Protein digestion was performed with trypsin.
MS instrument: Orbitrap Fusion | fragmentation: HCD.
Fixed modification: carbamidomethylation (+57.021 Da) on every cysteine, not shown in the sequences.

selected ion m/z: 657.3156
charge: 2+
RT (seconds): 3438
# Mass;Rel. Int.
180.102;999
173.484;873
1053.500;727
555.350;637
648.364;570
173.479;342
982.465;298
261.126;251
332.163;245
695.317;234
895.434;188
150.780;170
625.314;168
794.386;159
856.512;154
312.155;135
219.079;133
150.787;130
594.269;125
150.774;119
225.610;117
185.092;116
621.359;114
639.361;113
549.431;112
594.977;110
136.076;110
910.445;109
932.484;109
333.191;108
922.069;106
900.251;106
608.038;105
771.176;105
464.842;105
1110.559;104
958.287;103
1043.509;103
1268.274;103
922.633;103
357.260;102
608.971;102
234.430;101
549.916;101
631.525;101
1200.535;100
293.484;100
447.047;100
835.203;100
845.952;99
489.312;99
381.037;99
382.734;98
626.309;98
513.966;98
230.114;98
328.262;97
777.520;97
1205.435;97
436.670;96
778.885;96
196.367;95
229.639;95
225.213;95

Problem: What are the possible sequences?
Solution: IM[Oxidation]ASTVTCTWK
How sure: 99%

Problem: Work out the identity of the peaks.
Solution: 261.126 is b2, 332.163 is b3, 333.191 is y2, 594.269 is y4, 625.314 is prec-CH4SO^2+, 695.317 is y5, 794.386 is y6, 895.434 is y7, 982.465 is y8, 1053.500 is y9, 1200.535 is y10

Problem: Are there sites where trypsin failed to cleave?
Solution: Zero.

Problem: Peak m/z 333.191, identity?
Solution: The signal at m/z 333.191 corresponds to y2, namely the last 2 residues (WK), charge 1+.

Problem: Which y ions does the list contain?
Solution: y2, y4, y5, y6, y7, y8, y9 and y10.

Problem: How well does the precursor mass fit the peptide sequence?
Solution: The computed m/z is 657.3150; the error is therefore +0.8 ppm.